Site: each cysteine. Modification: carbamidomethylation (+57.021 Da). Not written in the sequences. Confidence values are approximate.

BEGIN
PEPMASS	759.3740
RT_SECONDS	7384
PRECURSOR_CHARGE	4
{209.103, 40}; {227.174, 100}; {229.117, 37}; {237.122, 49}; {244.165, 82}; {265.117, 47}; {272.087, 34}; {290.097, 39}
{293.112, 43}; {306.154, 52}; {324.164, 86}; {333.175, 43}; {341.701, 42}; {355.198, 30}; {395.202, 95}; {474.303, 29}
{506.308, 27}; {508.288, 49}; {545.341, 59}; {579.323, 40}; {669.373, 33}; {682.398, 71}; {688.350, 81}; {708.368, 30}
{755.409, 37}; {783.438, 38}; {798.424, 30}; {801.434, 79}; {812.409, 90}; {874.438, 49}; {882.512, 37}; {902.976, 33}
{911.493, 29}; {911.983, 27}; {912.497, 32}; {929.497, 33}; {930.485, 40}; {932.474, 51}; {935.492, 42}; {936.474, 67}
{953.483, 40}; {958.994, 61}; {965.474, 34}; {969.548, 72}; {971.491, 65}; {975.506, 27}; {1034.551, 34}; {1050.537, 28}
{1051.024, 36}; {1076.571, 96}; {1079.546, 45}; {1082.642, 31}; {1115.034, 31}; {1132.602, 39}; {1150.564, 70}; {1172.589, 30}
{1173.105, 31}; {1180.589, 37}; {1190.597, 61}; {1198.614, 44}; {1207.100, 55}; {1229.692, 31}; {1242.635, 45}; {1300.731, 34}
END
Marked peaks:
474.303  y(4)
545.341  y(5)
682.398  y(6)
341.701  y(6)++
882.512  y(8)
969.548  y(9)
1082.642  y(10)
1229.692  y(11)
1300.731  y(12)
783.438  y(14)++
911.983  y(16)++
1076.571  y(19)++
290.097  b(3)
902.976  y(16)-H2O++
272.087  b(3)-H2O
395.202  internal-HASV
Top hit: SDSSTYELDTIQ(deam)QHQAFLSSLHASVLR (prob. 35%); else SDSSTYELDTIQQ(deam)HQAFLSSLHASVLR (prob. 30%); else SDSSTYELDTIQQHQAFLSSLHASVLR at M+1 (prob. 10%); else SDSSTYELDTIQQHQ(deam)AFLSSLHASVLR (prob. 10%); else other (prob. 15%)
Source protein: Membrane-associated phosphatidylinositol transfer protein 2 (Pitpnm2, Q6ZPQ6) | Species: Mus musculus | Precursor neutral mass: 3033.467 Da

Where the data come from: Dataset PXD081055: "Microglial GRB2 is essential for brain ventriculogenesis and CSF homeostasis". Sample origin: Mus musculus. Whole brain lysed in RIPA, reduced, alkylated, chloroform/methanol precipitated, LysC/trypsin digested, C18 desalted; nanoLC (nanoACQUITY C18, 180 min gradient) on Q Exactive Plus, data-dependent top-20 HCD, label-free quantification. Conditions of this sample: material: whole brain; genotype: microglia-specific Grb2 knockout (Cx3cr1-Cre Grb2 fl/fl); health: hydrocephalus. Digestion enzyme: trypsin. How were the spectra acquired? On Q Exactive Plus, using HCD.